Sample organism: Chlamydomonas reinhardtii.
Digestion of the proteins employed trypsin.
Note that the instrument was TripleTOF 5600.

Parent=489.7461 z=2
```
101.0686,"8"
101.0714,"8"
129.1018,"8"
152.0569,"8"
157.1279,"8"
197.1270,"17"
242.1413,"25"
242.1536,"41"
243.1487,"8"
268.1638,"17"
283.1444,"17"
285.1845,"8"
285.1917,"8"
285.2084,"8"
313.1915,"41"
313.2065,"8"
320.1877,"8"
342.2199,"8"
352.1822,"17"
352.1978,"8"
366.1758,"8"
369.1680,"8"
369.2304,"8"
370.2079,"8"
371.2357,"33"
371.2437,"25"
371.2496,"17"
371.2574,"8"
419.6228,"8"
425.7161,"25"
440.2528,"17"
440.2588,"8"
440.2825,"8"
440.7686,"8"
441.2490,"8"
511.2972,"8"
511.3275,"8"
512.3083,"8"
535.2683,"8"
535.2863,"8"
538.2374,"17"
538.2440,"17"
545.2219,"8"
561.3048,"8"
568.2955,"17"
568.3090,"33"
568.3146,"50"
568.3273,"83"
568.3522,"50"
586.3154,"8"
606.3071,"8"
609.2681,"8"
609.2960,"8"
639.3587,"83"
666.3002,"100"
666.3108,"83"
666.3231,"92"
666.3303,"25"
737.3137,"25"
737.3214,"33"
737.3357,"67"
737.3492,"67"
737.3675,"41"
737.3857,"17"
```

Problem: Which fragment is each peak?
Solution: {"a_2": 101.0714, "b_3": 242.1536, "a_4": 285.1917, "b_4": 313.1915, "y_7-H3PO4^2": 320.1877, "b_5-H2O": 352.1978, "y_7^2": 369.1680, "b_5": 370.2079, "y_3": 371.2437, "y_8^2": 425.7161, "y_4-H3PO4": 440.2588, "b_6": 441.2490, "y_5-H3PO4": 511.2972, "y_4": 538.2374, "y_6-H3PO4": 568.3146, "y_5": 609.2681, "y_7-H3PO4": 639.3587, "y_6": 666.3002, "y_7": 737.3357}

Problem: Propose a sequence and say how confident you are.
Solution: GALAGAS[Phospho]PVR
Confidence: very strong, 99%